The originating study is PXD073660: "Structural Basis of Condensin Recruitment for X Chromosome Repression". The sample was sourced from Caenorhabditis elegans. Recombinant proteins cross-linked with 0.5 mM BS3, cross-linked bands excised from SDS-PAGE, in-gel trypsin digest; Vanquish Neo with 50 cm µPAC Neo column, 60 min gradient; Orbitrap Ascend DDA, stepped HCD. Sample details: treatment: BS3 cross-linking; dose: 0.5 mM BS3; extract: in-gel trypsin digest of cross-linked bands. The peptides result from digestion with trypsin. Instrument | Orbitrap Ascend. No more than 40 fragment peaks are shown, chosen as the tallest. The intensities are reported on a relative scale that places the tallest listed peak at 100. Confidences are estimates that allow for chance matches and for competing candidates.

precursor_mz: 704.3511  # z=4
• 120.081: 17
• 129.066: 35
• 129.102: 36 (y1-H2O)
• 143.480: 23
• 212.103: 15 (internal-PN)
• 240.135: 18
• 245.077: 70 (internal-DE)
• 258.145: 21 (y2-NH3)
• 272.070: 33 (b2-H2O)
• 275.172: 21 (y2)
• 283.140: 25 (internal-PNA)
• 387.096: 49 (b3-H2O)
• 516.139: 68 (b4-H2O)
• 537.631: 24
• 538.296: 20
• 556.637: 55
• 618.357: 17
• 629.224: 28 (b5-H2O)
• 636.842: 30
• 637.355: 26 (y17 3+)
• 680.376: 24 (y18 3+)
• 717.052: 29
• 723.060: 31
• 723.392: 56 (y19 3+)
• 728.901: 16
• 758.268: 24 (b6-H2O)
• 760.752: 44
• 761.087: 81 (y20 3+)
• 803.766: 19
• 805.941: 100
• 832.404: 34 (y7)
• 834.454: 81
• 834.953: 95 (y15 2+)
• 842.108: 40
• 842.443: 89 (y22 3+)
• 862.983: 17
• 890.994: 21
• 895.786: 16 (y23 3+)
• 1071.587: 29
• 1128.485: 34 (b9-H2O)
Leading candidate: EC[Carbamidomethyl]DELEEKLPNAIAALK[Carboxymethyl]DAELEQK
Match confidence: 20%
Alternative assignments: EC[Carbamidomethyl]DELEEK[Carboxymethyl]LPNAIAALKDAELEQK - 15%; something unlisted - 65%
Measured neutral mass: 2813.375 Da